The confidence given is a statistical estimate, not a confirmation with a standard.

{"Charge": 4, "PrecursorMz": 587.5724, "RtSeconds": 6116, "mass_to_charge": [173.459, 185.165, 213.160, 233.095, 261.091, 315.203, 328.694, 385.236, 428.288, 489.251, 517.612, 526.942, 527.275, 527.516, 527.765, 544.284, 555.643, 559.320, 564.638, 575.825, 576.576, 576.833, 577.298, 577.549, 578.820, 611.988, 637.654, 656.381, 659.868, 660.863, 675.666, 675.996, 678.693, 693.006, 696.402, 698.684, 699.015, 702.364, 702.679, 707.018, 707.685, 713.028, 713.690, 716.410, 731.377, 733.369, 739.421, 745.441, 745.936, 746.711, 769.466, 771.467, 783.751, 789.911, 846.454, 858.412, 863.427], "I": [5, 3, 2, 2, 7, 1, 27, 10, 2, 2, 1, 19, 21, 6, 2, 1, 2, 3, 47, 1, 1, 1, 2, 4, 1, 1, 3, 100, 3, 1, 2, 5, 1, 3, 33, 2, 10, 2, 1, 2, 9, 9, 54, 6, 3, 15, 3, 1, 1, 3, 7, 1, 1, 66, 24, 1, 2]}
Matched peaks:
233.10: a2
261.09: b2
315.20: y3
328.69: y6++
385.24: y7++
428.29: y4
489.25: b14+++
526.94: b15+++
527.28: b15+++ iso1
564.64: b16+++
575.83: y11-NH3++
656.38: y6
696.40: y20+++
733.37: b14++
739.42: y21+++
745.44: y14++
745.94: y14++ iso1
769.47: y7
789.91: b15++
846.45: b16++
858.41: b8
Sequence: MEPLRGSSPKPPGMILPMIPAK
Confidence in the match: 90%
Elemental formula: C105H179N27O27S3
Calculated mass: 2346.2626 Da
Mass error: -0.9 ppm
Explained intensity: 71%
Backbone bonds with an ion: 8 of 21
Source protein: SH3 and PX domain-containing protein 2B (Sh3pxd2b, A2AAY5)
Position in protein: 544-565
Protein's organism: Mus musculus
Precursor neutral mass: 2346.260 Da

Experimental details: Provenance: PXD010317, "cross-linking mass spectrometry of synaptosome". Organism(s): Mus musculus. The digestion used trypsin. The spectra come from LTQ Orbitrap Elite, and fragmentation was by CID.